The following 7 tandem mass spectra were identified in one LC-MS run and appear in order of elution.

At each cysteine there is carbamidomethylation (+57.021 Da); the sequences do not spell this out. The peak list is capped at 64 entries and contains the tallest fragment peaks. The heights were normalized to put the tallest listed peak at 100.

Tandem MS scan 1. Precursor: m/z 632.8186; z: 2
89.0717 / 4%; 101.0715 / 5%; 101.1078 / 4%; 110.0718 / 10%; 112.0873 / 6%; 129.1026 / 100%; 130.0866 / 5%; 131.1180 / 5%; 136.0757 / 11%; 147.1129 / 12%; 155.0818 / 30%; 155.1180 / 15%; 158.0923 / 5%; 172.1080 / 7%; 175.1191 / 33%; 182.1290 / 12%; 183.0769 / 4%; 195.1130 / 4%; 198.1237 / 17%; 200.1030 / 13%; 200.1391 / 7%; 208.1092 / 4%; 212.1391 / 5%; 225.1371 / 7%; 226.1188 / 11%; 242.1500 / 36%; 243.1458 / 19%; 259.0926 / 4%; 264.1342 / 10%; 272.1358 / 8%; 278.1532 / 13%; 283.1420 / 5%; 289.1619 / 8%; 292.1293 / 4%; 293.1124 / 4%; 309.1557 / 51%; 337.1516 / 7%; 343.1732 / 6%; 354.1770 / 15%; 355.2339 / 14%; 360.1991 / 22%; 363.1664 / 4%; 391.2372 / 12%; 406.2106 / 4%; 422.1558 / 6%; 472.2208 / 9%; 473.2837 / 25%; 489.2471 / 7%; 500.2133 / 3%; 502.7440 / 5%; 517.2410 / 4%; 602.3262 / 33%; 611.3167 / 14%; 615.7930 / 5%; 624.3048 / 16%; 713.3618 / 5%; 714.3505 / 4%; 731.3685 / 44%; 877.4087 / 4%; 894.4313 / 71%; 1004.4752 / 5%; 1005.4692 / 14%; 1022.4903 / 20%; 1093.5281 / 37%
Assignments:
- y1, 175.1191
- y2, 289.1619
- y3, 360.1991
- y4, 473.2837
- y5, 602.3262
- y6, 731.3685
- y7, 894.4313
- y8, 1022.4903
- y9, 1093.5281
- b1, 172.1080
- b2, 243.1458
- y1-NH3, 158.0923
- y2-NH3, 272.1358
- y3-NH3, 343.1732
- y6-H2O, 713.3618
- y7-NH3, 877.4087
- y8-H2O, 1004.4752
- y8-NH3, 1005.4692
- y8-H2O²⁺, 502.7440
- b2-H2O, 225.1371
- b2-NH3, 226.1188
- b3-NH3, 354.1770
- b4-NH3, 517.2410
- parent-NH3²⁺, 624.3048
- int. AQ, 200.1030
- int. EE, 259.0926
- int. QY-CO, 264.1342
- int. QY, 292.1293
- int. YE, 293.1124
- int. AQY, 363.1664
- int. YEE, 422.1558
- imm. Q, 101.0715
- imm. K, 101.1078
- imm. R-NH3, 112.0873
- imm. Y, 136.0757
Shortlist:
- (carb)-KAQYEEIANR	high
Precursor neutral mass: 1263.623 Da
Order not fixed by the main ion series: none

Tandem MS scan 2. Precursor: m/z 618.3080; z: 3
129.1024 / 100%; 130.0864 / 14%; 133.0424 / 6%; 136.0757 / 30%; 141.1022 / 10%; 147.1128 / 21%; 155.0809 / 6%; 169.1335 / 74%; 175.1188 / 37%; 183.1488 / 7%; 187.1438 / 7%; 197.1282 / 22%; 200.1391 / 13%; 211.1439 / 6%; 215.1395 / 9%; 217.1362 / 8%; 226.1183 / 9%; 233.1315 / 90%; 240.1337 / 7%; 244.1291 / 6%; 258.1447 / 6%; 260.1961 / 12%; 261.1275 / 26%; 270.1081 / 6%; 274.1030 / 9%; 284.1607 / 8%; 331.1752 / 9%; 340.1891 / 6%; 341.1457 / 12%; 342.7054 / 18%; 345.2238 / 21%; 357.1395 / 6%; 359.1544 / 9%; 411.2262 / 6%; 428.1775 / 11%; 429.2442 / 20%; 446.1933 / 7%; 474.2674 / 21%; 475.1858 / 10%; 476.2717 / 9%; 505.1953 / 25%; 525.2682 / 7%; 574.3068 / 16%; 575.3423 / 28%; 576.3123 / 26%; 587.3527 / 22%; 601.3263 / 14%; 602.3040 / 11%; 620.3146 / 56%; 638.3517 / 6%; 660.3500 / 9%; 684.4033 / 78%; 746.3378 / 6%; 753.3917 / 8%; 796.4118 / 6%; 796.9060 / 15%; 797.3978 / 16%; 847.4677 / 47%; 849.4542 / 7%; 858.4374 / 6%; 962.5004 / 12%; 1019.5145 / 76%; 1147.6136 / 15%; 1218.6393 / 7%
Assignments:
- y1, 175.1188
- y3, 345.2238
- y4, 474.2674
- y5, 587.3527
- y6, 684.4033
- y6²⁺, 342.7054
- y7, 847.4677
- y8, 962.5004
- y9, 1019.5145
- y10, 1147.6136
- y10²⁺, 574.3068
- y11, 1218.6393
- y12²⁺, 660.3500
- y14²⁺, 753.3917
- y15²⁺, 796.9060
- b2, 261.1275
- b2-CH4SO, 197.1282
- b3-CH4SO, 284.1607
- b14-NH3²⁺, 746.3378
- a2, 233.1315
- int. PL-CO, 183.1488
- int. AK, 200.1391
- int. PL, 211.1439
- int. LSG-H2O, 240.1337
- int. LSG, 258.1447
- int. SGE, 274.1030
- int. PLE, 340.1891
- int. GETA, 359.1544
- int. PLEA, 411.2262
- imm. Y, 136.0757
Shortlist:
- M(ox)LSGETAKGDYPLEAVR	high
Precursor neutral mass: 1851.902 Da
Order not fixed by the main ion series: M1-L2, G4-E5, A15-V16

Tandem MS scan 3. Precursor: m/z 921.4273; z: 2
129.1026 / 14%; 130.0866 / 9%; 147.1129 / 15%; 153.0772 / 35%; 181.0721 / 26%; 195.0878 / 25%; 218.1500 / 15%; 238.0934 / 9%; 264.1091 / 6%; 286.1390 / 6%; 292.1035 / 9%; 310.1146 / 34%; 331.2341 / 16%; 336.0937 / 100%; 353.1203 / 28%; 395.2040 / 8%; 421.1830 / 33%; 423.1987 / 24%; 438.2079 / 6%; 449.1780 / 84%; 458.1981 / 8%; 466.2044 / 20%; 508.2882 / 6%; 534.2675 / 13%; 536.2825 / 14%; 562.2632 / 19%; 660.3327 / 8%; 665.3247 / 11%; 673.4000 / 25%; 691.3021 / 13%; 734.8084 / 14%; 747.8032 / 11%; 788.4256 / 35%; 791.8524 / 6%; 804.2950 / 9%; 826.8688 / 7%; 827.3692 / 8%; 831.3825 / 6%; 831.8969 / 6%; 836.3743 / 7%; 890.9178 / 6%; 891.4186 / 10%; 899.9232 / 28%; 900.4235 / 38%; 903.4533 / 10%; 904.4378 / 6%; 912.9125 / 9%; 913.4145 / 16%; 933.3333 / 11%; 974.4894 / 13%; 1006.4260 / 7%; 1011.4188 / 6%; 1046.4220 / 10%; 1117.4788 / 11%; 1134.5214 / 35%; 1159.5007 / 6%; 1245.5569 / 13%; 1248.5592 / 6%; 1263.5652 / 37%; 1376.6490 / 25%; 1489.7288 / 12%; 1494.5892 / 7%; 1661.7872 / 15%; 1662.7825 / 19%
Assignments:
- y1, 147.1129
- y2, 218.1500
- y3, 331.2341
- y6, 673.4000
- y7, 788.4256
- y8, 903.4533
- y9, 974.4894
- y10, 1134.5214
- y11, 1263.5652
- y12, 1376.6490
- y13, 1489.7288
- y15, 1661.7872
- b1, 181.0721
- b2, 238.0934
- b3, 353.1203
- b4, 466.2044
- y1-H2O, 129.1026
- y1-NH3, 130.0866
- y11-H2O, 1245.5569
- b13-NH3, 1494.5892
- b13-NH3²⁺, 747.8032
- a1, 153.0772
- a4, 438.2079
- parent-NH3²⁺, 912.9125
- int. GDL, 286.1390
- int. ADDR, 458.1981
- parent-NH3²⁺ 13C, 913.4145
- y15 13C, 1662.7825
Shortlist:
- (carb)-HGDLLECADDRADLAK	high
Precursor neutral mass: 1840.840 Da
Order not fixed by the main ion series: R11-D13

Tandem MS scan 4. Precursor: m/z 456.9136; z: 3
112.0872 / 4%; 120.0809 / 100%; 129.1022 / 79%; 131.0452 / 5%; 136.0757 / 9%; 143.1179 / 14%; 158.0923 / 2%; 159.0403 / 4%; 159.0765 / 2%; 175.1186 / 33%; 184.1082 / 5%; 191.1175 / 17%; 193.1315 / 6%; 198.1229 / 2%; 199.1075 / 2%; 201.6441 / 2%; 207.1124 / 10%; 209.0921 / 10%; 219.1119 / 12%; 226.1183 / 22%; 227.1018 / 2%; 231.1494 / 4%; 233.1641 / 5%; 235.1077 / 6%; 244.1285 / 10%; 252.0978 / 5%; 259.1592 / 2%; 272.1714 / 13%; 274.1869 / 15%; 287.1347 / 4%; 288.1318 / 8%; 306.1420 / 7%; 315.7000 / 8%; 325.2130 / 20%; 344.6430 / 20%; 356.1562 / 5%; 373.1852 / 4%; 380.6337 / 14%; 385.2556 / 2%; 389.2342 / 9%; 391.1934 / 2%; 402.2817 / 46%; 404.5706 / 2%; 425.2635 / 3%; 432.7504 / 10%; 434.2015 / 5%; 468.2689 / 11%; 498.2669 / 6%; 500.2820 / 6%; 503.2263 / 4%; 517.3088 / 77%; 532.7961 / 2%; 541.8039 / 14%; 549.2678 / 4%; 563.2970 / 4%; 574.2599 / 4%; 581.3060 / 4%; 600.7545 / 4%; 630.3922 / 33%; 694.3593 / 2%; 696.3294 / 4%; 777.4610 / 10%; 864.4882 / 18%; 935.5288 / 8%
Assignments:
- y1, 175.1186
- y2, 274.1869
- y3, 402.2817
- y3²⁺, 201.6441
- y4, 517.3088
- y4²⁺, 259.1592
- y5, 630.3922
- y5²⁺, 315.7000
- y6, 777.4610
- y6²⁺, 389.2342
- y7, 864.4882
- y7²⁺, 432.7504
- y8, 935.5288
- y8²⁺, 468.2689
- y9²⁺, 541.8039
- b1, 159.0403
- b2, 287.1347
- b3, 434.2015
- y1-NH3, 158.0923
- y3-NH3, 385.2556
- y3-NH3²⁺, 193.1315
- y4-NH3, 500.2820
- y9-H2O²⁺, 532.7961
- b3-NH3²⁺, 209.0921
- b5-H2O, 574.2599
- a1, 131.0452
- int. AS, 159.0765
- int. FA-CO, 191.1175
- int. SF-CO, 207.1124
- int. FA, 219.1119
- int. SF, 235.1077
- int. DK, 244.1285
- int. FAS-H2O, 288.1318
- int. FAS, 306.1420
- imm. R-NH3, 112.0872
- imm. F, 120.0809
Shortlist:
- (carb)-N(deam)KFASFIDKVR	high
Precursor neutral mass: 1367.719 Da
Order not fixed by the main ion series: none

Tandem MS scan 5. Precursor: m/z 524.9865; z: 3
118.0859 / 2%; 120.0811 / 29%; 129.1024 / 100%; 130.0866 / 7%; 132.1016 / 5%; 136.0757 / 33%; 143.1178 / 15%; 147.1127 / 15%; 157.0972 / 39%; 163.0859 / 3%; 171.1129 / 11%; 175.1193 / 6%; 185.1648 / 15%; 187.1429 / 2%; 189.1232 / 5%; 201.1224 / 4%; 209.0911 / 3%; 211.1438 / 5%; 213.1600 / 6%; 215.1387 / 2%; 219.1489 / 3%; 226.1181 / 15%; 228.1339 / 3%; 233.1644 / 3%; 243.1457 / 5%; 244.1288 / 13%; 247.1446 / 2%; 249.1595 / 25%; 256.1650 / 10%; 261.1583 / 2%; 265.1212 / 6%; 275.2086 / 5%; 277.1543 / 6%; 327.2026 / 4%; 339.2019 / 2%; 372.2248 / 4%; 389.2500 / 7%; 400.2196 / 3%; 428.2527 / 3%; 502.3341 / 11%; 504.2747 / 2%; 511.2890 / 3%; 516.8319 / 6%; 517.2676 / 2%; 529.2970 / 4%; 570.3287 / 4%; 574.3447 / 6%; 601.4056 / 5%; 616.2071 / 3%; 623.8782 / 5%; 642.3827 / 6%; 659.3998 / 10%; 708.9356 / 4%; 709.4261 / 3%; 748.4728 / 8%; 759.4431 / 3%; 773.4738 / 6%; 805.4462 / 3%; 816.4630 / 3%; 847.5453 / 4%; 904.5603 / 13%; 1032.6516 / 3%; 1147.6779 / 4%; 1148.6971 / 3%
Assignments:
- y1, 147.1127
- y2, 275.2086
- y3, 389.2500
- y4, 502.3341
- y5, 601.4056
- y6, 748.4728
- y7, 847.5453
- y8, 904.5603
- y9, 1032.6516
- y9²⁺, 516.8319
- y10, 1147.6779
- y10²⁺, 574.3447
- y11²⁺, 623.8782
- y12²⁺, 659.3998
- y13²⁺, 708.9356
- b1, 157.0972
- b2, 256.1650
- b3, 327.2026
- y1-NH3, 130.0866
- y3-NH3, 372.2248
- a1, 129.1024
- int. VA-CO, 143.1178
- int. VA, 171.1129
- int. VL-CO, 185.1648
- int. VL, 213.1600
- int. VF-CO, 219.1489
- int. LN, 228.1339
- int. NK, 243.1457
- int. DK, 244.1288
- int. VF, 247.1446
- int. VDKG, 400.2196
- imm. F, 120.0811
Shortlist:
- (carb)-LVAVDKGVFVLNKK	high
Precursor neutral mass: 1571.938 Da
Order not fixed by the main ion series: none

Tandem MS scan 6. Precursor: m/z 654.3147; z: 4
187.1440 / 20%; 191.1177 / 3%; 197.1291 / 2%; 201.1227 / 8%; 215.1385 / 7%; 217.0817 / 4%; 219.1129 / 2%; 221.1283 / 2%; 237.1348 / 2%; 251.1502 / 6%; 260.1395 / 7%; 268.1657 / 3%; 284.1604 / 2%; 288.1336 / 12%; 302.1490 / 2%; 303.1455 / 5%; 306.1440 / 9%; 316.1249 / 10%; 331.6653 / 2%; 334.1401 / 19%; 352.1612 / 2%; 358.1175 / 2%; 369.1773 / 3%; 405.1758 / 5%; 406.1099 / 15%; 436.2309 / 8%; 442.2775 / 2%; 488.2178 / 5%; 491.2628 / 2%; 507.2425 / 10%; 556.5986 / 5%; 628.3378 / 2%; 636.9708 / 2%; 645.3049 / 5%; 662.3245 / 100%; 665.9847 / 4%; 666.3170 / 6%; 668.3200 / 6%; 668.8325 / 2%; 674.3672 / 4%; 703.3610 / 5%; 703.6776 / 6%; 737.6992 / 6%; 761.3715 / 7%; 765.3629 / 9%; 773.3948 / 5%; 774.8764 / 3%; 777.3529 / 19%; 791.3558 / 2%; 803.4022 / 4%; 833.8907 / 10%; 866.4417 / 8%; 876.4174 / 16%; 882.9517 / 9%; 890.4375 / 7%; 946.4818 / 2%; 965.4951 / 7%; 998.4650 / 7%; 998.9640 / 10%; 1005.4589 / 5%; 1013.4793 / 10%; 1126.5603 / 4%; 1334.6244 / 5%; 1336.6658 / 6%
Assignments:
- y3, 436.2309
- y5, 662.3245
- y5²⁺, 331.6653
- y6, 777.3529
- y7, 876.4174
- y8, 1013.4793
- y8²⁺, 507.2425
- y9, 1126.5603
- y12²⁺, 765.3629
- y13²⁺, 833.8907
- y14²⁺, 890.4375
- y15³⁺, 636.9708
- y16²⁺, 998.4650
- y16³⁺, 665.9847
- y17³⁺, 703.6776
- y5-NH3, 645.3049
- b4-H2O, 488.2178
- int. LS, 201.1227
- int. SE, 217.0817
- int. HV, 237.1348
- int. LH, 251.1502
- int. HVD, 352.1612
- y16³⁺ 13C, 666.3170
- y16²⁺ 13C, 998.9640
Shortlist:
- (ac)-TFSQLSELHCDKLHVDPENFR	high
Precursor neutral mass: 2613.230 Da
Order not fixed by the main ion series: T1-Q4, C10-K12, P17-E18, N19-R21

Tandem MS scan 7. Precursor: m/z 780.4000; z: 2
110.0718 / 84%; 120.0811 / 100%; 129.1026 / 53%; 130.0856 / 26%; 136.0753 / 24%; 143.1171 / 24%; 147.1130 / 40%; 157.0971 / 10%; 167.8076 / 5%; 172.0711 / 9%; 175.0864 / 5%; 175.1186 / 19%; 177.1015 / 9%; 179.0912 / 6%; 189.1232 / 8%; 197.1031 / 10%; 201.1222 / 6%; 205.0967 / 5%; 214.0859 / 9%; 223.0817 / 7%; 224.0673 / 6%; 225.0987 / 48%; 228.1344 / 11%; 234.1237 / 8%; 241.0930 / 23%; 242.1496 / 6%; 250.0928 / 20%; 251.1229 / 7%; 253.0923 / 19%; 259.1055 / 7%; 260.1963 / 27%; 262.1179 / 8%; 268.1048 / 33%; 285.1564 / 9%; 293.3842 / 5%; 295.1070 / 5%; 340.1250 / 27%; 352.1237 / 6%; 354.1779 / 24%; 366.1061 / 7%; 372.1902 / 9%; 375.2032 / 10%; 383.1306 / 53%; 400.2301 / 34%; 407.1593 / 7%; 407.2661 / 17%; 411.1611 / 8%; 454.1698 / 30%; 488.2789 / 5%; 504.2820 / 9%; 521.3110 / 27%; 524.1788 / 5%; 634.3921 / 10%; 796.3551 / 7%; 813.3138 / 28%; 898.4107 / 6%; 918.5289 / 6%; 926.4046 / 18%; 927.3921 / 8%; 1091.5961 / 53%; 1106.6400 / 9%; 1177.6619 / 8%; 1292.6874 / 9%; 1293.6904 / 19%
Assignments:
- y1, 147.1130
- y2, 260.1963
- y3, 407.2661
- y4, 521.3110
- y5, 634.3921
- y8, 918.5289
- y11, 1177.6619
- y12, 1292.6874
- b2, 268.1048
- b3, 383.1306
- b4, 454.1698
- b8, 813.3138
- b8²⁺, 407.1593
- b9, 926.4046
- y1-H2O, 129.1026
- y1-NH3, 130.0856
- y4-NH3, 504.2820
- b2-H2O, 250.0928
- int. NG, 172.0711
- int. HD-CO, 225.0987
- int. IN, 228.1344
- int. NF-CO, 234.1237
- int. HD, 253.0923
- int. NF, 262.1179
- int. NGL, 285.1564
- int. INF, 375.2032
- int. HDAS, 411.1611
- imm. H, 110.0718
- imm. F, 120.0811
Shortlist:
- (carb)-SHDASTNGLINFIK	fairly high
Precursor neutral mass: 1558.785 Da
Order not fixed by the main ion series: S1-H2, S5-T6, N7-G8

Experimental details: Origin (species): Homo sapiens. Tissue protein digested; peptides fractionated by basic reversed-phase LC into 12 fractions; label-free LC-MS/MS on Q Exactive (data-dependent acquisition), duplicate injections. Conditions of this sample: material: lung tissue; clinical group: lung squamous cell carcinoma tumor; method: label-free LC-MS/MS, Q Exactive, basic reversed-phase fractionation; fraction: bRPLC fraction 01. Fragmentation by HCD.